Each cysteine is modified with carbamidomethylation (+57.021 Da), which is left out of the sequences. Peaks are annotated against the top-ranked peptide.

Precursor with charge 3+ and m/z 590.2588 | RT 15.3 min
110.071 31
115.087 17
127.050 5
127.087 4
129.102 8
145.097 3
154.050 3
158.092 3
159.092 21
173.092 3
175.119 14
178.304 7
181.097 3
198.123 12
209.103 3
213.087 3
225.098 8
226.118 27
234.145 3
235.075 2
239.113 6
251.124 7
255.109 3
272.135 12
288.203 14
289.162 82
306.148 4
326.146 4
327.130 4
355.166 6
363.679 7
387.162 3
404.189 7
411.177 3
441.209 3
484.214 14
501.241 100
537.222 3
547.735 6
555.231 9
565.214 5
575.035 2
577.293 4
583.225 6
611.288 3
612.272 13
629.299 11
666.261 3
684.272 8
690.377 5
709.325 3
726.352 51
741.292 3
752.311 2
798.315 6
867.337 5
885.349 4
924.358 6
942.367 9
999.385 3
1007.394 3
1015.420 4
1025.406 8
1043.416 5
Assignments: y1 = 175.119; y2 = 289.162; y3 = 404.189; y4 = 501.241; y4^2+ = 251.124; y5 = 629.299; y6 = 726.352; y6^2+ = 363.679; b5 = 583.225; b6 = 684.272; b7 = 741.292; b8 = 798.315; b9 = 885.349; b10 = 942.367; b11 = 1043.416; y1-NH3 = 158.092; y2-NH3 = 272.135; y3-NH3 = 387.162; y4-NH3 = 484.214; y5-H2O = 611.288; y5-NH3 = 612.272; y5-H2O^2+ = 306.148; y6-NH3 = 709.325; y6-NH3^2+ = 355.166; b5-H2O = 565.214; b6-H2O = 666.261; b9-H2O = 867.337; b10-H2O = 924.358; b11-H2O = 1025.406; a5 = 555.231; a11 = 1015.420; int PQ-CO = 198.123; int PD = 213.087; int SH = 225.098; int PQ = 226.118; int HT = 239.113; int SHT = 326.146; int PDN = 327.130; int WSH = 411.177; imm. H = 110.071; imm. W = 159.092
Hits:
* GDWSHTGGSGTPQPDNR [firm]
Formula: C72H105N25O28; Intensity explained: 83%; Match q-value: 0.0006; Protein's organism: Scylla paramamosain; Measured neutral mass: 1767.755 Da; Stretches of unproven order: G1-H5

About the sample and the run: Source organism: Scylla paramamosain. The proteins were cleaved with trypsin. The fragmentation method was HCD, and the measurements were made on Orbitrap Fusion Lumos.